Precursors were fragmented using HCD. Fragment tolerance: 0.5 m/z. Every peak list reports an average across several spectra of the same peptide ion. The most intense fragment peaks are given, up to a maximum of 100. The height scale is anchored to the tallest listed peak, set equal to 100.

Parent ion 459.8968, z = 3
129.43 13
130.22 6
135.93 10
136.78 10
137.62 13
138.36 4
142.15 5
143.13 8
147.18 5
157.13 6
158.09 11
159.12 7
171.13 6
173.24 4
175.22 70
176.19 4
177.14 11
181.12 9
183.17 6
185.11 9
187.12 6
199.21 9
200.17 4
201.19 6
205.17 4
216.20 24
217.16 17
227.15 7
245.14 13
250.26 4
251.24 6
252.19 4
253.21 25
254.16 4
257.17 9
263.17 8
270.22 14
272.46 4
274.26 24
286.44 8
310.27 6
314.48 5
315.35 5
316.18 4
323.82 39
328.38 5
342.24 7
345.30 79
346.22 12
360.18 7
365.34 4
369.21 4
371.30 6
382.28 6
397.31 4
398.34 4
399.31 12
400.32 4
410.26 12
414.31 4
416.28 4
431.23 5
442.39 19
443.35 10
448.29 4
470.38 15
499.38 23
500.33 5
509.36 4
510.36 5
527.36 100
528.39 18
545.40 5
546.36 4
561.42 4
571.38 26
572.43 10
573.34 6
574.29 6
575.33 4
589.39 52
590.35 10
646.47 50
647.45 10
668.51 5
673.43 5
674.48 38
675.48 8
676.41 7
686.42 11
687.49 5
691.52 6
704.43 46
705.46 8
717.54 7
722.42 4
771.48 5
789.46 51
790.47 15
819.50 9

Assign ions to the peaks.
* 175.22 = y1 +R
* 274.26 = y2 +V
* 137.62 = y2++
* 345.30 = y3 +A
* 589.39 = y5 +ED
* 704.43 = y6 +D
* 270.22 = b2 +LR
* 135.93 = b2++
* 399.31 = b3 +E
* 470.38 = b4 +A
* 527.36 = b5 +G
* 674.48 = b6 +F
* 789.46 = b7 +D
* 157.13 = y1-H2O
* 571.38 = y5-H2O
* 686.42 = y6-H2O
* 253.21 = b2-NH3
* 382.28 = b3-NH3
* 509.36 = b5-H2O
* 510.36 = b5-NH3
* 371.30 = a3
* 499.38 = a5
* 442.39 = a4 or y4-H2O
* 400.32 = b3 M+1
* 528.39 = b5 M+1
* 572.43 = y5-H2O M+1
* 590.35 = y5 M+1
* 675.48 = b6 M+1
* 687.49 = y6-H2O M+1
* 705.46 = y6 M+1
* 790.47 = b7 M+1

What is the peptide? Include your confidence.
LREAGFDEDAVR
Confidence in the match: 0.99
Lower-ranked matches: none in contention

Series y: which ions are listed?
y1, y2, y3, y5 and y6.

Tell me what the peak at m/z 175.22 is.
m/z 175.22: y1, the last residue (R), charge 1+.

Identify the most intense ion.
The identity of the m/z 527.36 peak is b5: the first 5 residues (LREAG), charge 1+.